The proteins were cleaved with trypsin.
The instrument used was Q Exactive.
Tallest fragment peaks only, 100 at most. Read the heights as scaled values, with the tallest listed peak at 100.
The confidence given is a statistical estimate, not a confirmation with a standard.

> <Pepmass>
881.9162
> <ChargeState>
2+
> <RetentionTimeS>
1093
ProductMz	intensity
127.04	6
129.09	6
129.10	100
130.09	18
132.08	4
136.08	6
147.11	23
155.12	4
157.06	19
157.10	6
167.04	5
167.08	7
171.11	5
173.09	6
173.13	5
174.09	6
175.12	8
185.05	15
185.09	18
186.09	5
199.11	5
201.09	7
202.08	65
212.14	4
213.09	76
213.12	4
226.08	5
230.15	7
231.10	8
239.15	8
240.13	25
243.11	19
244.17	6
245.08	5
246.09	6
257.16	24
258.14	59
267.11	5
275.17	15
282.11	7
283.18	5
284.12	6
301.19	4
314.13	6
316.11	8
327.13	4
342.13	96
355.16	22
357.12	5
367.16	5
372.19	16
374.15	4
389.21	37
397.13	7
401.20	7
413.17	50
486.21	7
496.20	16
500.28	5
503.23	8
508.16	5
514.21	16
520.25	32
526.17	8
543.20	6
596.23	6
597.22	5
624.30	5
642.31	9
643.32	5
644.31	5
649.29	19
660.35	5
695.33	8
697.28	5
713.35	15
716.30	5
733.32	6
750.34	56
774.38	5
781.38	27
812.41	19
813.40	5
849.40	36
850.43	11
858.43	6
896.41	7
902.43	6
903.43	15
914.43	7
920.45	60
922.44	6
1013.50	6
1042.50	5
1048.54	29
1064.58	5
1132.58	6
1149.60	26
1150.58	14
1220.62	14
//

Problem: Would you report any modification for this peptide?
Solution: No, none.

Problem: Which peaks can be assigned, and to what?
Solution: 129.10: y(1)-H2O, 342.13: PDE internal, 213.09: PD internal, 202.08: b(2), 920.45: y(8), 258.14: y(2)-NH3, 750.34: y(6), 413.17: PDEA internal, 389.21: y(3), 849.40: y(7), 520.25: y(4), 1048.54: y(9), 781.38: y(14)^2, 1149.60: y(10), 257.16: y(2)-H2O, 147.11: y(1), 649.29: y(5), 243.11: NQ internal, 185.09: PD-CO internal, 130.09: y(1)-NH3, 514.21: PDEAT internal, 372.19: y(3)-NH3, 903.43: y(8)-NH3, 185.05: b(2)-NH3, 275.17: y(2), 1220.62: y(11), 642.31: PDEATK internal, 503.23: y(4)-NH3, 316.11: DEA internal, 526.17: b(5)-NH3, 231.10: TE internal, 282.11: b(3)-NH3, 201.09: EA internal, 896.41: b(9)-H2O, 401.20: AVTE internal, 230.15: TK internal, 397.13: b(4)-NH3, 914.43: b(9), 596.23: b(6)-H2O, 733.32: y(6)-NH3, 246.09: MN internal, 543.20: b(5), 174.09: a(2), 1013.50: b(10), 173.09: AT internal, 902.43: y(8)-H2O, 597.22: b(6)-NH3, 283.18: ATK-H2O internal, 245.08: DE internal, 697.28: b(7)-H2O, 171.11: AV internal, 301.19: ATK internal, 374.15: MNQ internal, 327.13: NPD internal, 212.14: TK-H2O internal

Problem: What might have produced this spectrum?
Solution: SNPDEATKAVTEMNQK (99%)

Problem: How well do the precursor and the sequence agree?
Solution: The calculated m/z is 881.9174, so the error is -1.4 ppm.

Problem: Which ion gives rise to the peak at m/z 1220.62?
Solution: m/z 1220.62 = y(11); the last 11 residues (ATKAVTEMNQK), charge 1+.

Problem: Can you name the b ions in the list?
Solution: b2, b5, b9 and b10.

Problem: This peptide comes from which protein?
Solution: Polyadenylate-binding protein (AA0117_g5906, A0A177DPJ8, Alternaria alternata), residues 440 to 455.